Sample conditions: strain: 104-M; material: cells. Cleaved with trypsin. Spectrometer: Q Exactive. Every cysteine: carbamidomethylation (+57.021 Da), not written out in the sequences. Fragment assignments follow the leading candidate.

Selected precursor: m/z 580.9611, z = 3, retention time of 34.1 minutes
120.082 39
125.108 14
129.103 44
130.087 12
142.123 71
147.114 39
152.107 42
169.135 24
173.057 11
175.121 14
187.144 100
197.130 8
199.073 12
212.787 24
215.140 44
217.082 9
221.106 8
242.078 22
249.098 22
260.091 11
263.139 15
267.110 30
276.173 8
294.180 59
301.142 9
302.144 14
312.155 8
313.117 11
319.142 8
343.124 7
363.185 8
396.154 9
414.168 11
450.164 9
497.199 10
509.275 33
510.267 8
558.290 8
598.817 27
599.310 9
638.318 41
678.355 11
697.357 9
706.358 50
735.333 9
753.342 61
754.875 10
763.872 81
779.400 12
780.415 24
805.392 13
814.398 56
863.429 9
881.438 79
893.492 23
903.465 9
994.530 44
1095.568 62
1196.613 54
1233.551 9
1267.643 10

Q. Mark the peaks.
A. 147.114 = y(1) | 294.180 = y(2) | 509.275 = y(4) | 638.318 = y(5) | 753.342 = y(6) | 881.438 = y(7) | 994.530 = y(8) | 1095.568 = y(9) | 1196.613 = y(10) | 598.817 = y(10)^2+ | 1267.643 = y(11) | 706.358 = y(13)^2+ | 763.872 = y(14)^2+ | 814.398 = y(15)^2+ | 215.140 = b(2) | 129.103 = y(1)-18 | 130.087 = y(1)-17 | 276.173 = y(2)-18 | 735.333 = y(6)-18 | 863.429 = y(7)-18 | 697.357 = y(13)-18^2+ | 754.875 = y(14)-18^2+ | 805.392 = y(15)-18^2+ | 197.130 = b(2)-18 | 312.155 = b(3)-18 | 187.144 = a(2) | 173.057 = int. DG | 199.073 = int. TD-18 | 217.082 = int. TD | 120.082 = imm F

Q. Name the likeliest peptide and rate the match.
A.
* LTDGSATTLKDESQFK: 99%

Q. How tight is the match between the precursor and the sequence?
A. Expected m/z 580.9599; deviation +2.1 ppm.

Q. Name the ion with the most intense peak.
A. m/z 187.144 corresponds to a(2), i.e. the first 2 residues (LT), charge 1+, minus CO.

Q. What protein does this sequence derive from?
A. Malate synthase G (glcB, Q57BM8), residues 209 to 224.

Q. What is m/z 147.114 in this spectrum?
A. m/z 147.114, ion y(1), the last residue (K), charge 1+.